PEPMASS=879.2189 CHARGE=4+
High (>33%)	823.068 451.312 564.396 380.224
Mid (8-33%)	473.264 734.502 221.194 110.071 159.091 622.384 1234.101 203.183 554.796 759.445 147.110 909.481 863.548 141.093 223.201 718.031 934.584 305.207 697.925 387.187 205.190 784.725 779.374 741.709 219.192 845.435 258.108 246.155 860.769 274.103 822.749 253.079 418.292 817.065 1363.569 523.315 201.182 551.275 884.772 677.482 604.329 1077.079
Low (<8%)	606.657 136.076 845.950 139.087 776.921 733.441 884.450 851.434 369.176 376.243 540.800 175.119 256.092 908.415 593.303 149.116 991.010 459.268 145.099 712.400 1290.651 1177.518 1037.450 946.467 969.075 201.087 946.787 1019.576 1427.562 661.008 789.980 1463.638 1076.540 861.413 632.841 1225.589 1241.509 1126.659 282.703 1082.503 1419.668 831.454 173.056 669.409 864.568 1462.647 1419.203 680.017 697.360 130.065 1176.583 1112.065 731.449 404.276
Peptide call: (itraq8)-IEK(itraq8)WEEEHQYGNAEDIAEGIIK(itraq8)
Reliability: 0.99
Formula: C136[13C]21H245N38[15N]3O49
Mass error: -2.6 ppm
Share of listed intensity explained: 47%
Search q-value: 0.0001
Source protein: Uncharacterized protein (C7M84_022289, A0A3R7MS62)
Protein positions: 51-72
Species: Penaeus vannamei
Order not shown by the fragments: E2-E6, H8-Q9
Assignments:
451.312: y1
564.396: y2
282.703: y2++
677.482: y3
734.502: y4
863.548: y5
934.584: y6
418.292: b1
712.400: b6++
776.921: b7++
909.481: b9++
606.657: b9+++
991.010: b10++
661.008: b10+++
680.017: b11+++
1076.540: b12++
718.031: b12+++
1112.065: b13++
741.709: b13+++
1176.583: b14++
784.725: b14+++
1234.101: b15++
823.068: b15+++
1290.651: b16++
860.769: b16+++
884.450: b17+++
1419.203: b19++
946.467: b19+++
1225.589: b15-NH3++
201.087: internal AE
258.108: internal AEG
110.071: immonium H
136.076: immonium Y
159.091: immonium W

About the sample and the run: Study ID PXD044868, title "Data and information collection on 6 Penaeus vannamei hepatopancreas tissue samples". The sample under study is from Penaeus vannamei. Experimental condition: material: hepatopancreas; treatment: white spot syndrome virus infection; time: 12 h post infection. The proteins were cleaved with trypsin. The instrument was Q Exactive HF.